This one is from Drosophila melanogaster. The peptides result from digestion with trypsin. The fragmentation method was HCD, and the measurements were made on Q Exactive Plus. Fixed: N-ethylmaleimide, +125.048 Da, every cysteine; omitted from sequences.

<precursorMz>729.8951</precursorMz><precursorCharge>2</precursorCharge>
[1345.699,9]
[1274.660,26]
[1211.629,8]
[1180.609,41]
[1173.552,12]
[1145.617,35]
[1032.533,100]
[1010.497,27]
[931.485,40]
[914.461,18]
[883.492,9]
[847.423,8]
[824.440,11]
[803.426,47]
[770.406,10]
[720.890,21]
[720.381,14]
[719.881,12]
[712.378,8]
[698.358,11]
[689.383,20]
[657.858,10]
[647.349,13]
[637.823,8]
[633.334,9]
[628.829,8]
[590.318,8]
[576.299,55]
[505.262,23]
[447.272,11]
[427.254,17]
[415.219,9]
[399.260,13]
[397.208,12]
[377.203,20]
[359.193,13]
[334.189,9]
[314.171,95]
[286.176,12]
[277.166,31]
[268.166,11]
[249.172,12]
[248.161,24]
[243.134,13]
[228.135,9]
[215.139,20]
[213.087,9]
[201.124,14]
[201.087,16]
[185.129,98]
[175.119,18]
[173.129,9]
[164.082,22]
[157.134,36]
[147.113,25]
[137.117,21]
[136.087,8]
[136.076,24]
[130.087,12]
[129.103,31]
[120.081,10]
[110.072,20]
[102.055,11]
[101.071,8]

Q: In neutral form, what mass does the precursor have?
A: 1457.776 Da, the result of (m/z minus 1.00728) times 2.

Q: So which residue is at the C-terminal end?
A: K = lysine.

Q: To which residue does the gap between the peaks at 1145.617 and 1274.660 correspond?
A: The distance between the peaks is 129.043, which fits the residue mass of glutamate (E), 129.043.

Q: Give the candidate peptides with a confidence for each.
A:
  IAELTQNIAQETK (0.99)

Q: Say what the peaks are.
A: 101.07 imm Q, 102.06 imm E, 129.10 y1-H2O, 130.09 y1-NH3, 147.11 y1, 157.13 a2, 185.13 b2, 201.09 int AE, 215.14 int LT, 228.14 int NI, 243.13 int EL, 248.16 y2, 286.18 a3, 314.17 b3, 359.19 y3-H2O, 377.20 y3, 399.26 a4, 415.22 int AELT, 427.25 b4, 505.26 y4, 576.30 y5, 628.83 y11-H2O++, 689.38 y6, 720.89 precursor-H2O++, 770.41 b7, 803.43 y7, 883.49 b8, 914.46 y8-NH3, 931.49 y8, 1032.53 y9, 1145.62 y10, 1211.63 b11, 1274.66 y11, 1345.70 y12

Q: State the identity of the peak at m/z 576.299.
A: m/z 576.299 is y5: the last 5 residues (AQETK), charge 1+.

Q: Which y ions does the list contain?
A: y1, y2, y3, y4, y5, y6, y7, y8, y9, y10, y11 and y12.

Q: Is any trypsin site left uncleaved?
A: The peptide contains none.